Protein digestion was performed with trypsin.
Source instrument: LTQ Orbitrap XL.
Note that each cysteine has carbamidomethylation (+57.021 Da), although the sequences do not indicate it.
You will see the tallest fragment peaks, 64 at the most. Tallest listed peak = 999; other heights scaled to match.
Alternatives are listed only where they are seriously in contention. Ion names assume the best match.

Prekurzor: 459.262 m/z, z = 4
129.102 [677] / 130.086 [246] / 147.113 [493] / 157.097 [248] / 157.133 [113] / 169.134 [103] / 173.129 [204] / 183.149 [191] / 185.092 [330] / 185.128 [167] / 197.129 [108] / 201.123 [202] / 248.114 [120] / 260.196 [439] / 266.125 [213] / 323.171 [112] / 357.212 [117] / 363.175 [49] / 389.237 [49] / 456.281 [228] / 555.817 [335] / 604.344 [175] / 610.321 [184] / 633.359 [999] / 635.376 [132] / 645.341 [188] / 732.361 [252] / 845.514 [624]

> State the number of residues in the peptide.
It has 17 residues.

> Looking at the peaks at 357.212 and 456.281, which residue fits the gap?
A residue mass of 99.068, that of valine (V), matches the observed gap of 99.069.

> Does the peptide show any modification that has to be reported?
Modifications to report: none.

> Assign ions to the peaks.
m/z 129.102: y1-H2O+
m/z 845.514: y7+
m/z 147.113: y1+
m/z 260.196: y2+
m/z 555.817: y10++
m/z 130.086: y1-NH3+
m/z 456.281: b4+
m/z 266.125: int GAH
m/z 610.321: b6-NH3+
m/z 604.344: y11++
m/z 635.376: y5+
m/z 357.212: b3+
m/z 389.237: y3+
m/z 363.175: int PGAH

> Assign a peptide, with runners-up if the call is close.
1. KVEVNGPGAHPLFVELK [high]

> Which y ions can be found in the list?
y1, y2, y3, y5, y7, y10 and y11.

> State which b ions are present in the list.
b3 and b4.